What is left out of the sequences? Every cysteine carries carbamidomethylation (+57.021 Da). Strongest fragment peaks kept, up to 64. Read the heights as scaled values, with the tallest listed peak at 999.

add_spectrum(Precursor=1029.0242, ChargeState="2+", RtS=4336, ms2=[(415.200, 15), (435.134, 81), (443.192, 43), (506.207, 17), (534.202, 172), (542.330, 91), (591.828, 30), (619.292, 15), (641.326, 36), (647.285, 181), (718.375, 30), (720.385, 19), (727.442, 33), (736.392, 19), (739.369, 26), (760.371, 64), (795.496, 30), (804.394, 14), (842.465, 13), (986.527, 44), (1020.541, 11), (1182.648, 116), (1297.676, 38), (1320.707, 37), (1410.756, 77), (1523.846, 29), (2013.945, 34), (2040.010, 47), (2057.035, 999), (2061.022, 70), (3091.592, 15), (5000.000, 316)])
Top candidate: [-17.0265]-QYCVILDPVGSDGKPQLGK
How sure: 0.99
Runners-up: -
Mods: cyclisation to pyroglutamate on the N-terminus
Formula: C91H145N23O29S
Monoisotopic mass: 2056.0299 Da
Precursor error: +1.9 ppm
Matched intensity: 72%
Backbone bonds with an ion: 8 of 18
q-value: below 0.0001
Residues whose order the peaks leave open: Q1-C3, P8-V9, G10-D12, G13-K14, P15-K19
Ions assigned: 542.33: y5, 727.44: y7, 986.53: y10, 1182.65: y12, 591.83: y12 2+, 1297.68: y13, 1410.76: y14, 1523.85: y15, 435.13: b3, 534.20: b4, 647.29: b5, 760.37: b6, 506.21: a4, 619.29: a5, 2057.04: prec

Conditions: Organism of origin: Adineta vaga. Sample conditions: material: whole animal soluble protein extract. Peptides were generated by digestion with trypsin. These spectra were measured on timsTOF Pro.